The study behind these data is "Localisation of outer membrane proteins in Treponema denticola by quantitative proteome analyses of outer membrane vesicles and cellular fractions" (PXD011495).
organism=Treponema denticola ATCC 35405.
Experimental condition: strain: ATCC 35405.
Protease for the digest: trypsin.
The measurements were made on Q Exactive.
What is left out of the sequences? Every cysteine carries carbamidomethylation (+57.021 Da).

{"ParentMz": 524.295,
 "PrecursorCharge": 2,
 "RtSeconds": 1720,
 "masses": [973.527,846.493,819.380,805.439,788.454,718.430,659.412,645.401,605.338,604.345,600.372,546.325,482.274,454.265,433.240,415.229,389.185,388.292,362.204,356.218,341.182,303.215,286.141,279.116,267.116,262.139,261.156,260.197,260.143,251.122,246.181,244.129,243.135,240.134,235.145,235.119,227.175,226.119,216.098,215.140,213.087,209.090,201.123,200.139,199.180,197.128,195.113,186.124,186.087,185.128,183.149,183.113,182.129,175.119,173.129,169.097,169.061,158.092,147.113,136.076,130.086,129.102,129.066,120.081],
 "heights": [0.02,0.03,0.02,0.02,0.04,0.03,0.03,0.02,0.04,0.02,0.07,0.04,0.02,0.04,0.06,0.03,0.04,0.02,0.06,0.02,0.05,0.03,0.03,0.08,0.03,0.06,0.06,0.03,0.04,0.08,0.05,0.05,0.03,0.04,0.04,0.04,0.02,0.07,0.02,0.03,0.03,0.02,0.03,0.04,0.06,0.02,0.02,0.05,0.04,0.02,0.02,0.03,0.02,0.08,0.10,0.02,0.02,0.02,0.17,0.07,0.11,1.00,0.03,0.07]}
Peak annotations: y1-H2O (129.10), y1-NH3 (130.09), y1 (147.11), y2-NH3 (244.13), b2 (260.14), y2 (261.16), internal-EII (356.22), y3 (362.20), b3 (389.19), y4-H2O (415.23), y4 (433.24), y5 (546.33), y6 (659.41), y7 (788.45)
Peptide matches:
1) MKEIIATNK, 99%
Molecular formula: C45H82N12O14S
Theoretical neutral mass: 1046.5794 Da
Explained intensity: 48%
Bond coverage: 7 of 8
Taxon: Treponema denticola
Precursor neutral mass: 1046.575 Da
Order taken from the database: M1-K2